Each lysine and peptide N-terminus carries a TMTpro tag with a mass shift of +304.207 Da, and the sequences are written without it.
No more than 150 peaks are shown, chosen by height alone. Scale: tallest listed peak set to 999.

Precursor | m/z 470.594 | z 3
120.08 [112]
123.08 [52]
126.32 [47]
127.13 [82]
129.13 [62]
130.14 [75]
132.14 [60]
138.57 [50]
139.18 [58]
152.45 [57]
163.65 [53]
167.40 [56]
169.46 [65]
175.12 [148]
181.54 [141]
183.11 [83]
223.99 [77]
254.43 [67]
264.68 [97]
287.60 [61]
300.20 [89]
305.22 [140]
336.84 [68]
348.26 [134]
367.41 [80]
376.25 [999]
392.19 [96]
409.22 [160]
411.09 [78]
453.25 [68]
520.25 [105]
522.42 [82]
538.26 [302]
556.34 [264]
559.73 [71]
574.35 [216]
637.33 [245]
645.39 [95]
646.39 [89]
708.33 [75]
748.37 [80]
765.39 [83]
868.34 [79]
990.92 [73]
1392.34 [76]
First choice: APTAQVESFR [99%]
Modifications: only the fixed ones
Molecular formula: C56[13C]7H101N15[15N]2O19
Theoretical neutral mass: 1408.7635 Da
Bonds covered: 7 of 9
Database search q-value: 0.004
Order not fixed by the main ion series: P2-T3, S8-F9
What each peak is:
ion	m/z
b1	376.25
y4	538.26
b3-H2O	556.34
y5	637.33
b3	574.35
y3	409.22
y1	175.12
intact tag	305.22
a1	348.26
immonium F	120.08
y4-H2O	520.25
y3-NH3	392.19
b4	645.39
y6	765.39
tag reporter	127.13
y6-NH3	748.37
tag reporter	130.14
tag reporter	129.13
tag reporter	132.14

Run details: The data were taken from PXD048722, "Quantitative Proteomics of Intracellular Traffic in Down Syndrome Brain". In terms of species, the sample is from Mus musculus. Experimental condition: strain: Ts65Dn x B6C3F1 offspring; material: cerebral cortex synaptic fraction; extract: Triton-insoluble synaptic fraction. The digesting enzyme was trypsin. Mass spectrometer used: Orbitrap Fusion.